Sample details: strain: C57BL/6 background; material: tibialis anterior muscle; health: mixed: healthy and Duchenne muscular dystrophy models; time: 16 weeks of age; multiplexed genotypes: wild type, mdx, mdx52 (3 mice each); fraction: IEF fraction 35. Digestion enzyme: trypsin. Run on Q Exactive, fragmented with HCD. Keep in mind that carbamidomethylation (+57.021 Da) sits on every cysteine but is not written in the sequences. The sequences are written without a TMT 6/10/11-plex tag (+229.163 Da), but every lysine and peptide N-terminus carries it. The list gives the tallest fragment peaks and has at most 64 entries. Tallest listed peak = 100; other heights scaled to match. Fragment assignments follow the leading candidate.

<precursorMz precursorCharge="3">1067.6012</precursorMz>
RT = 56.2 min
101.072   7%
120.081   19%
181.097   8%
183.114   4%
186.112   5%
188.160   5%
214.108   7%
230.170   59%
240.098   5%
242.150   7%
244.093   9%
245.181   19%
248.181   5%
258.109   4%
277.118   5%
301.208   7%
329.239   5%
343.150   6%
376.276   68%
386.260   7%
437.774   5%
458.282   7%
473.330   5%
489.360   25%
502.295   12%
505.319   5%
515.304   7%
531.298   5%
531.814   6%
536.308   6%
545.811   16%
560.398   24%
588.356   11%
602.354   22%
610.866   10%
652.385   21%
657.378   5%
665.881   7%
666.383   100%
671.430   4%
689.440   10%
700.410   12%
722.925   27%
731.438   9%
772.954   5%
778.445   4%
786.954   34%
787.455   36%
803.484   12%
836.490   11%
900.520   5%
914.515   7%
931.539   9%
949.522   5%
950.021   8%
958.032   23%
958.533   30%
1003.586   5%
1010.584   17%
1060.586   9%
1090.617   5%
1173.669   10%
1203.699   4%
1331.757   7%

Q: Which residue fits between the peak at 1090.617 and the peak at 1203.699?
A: The spacing comes out at 113.082. That corresponds to leucine or isoleucine (L/I), residue mass 113.084.

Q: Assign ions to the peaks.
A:
  376.276 y1
  489.360 y2
  245.181 y2^2
  560.398 y3
  689.440 y4
  803.484 y5
  931.539 y6
  1060.586 y7
  1173.669 y8
  301.208 b1
  437.774 b4^2
  1003.586 b5
  502.295 b5^2
  1090.617 b6
  545.811 b6^2
  1203.699 b7
  602.354 b7^2
  1331.757 b8
  666.383 b8^2
  722.925 b9^2
  786.954 b10^2
  836.490 b11^2
  900.520 b12^2
  958.032 b13^2
  671.430 y4-H2O
  914.515 y6-NH3
  657.378 b8-H2O^2
  778.445 b10-NH3^2
  949.522 b13-NH3^2
  240.098 internal-EQ-H2O
  242.150 internal-LQ
  244.093 internal-QD
  258.109 internal-EQ
  101.072 immonium Q
  230.170 whole tag
  787.455 b10^2 M+1
  950.021 b13-NH3^2 M+1
  958.533 b13^2 M+1

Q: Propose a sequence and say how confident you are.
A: ASKEESLQIQVQDILEQNEALK
Reliability: 0.99

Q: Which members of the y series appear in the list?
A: y1, y2, y3, y4, y5, y6, y7 and y8.

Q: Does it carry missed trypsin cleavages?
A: The count is 1, after K3.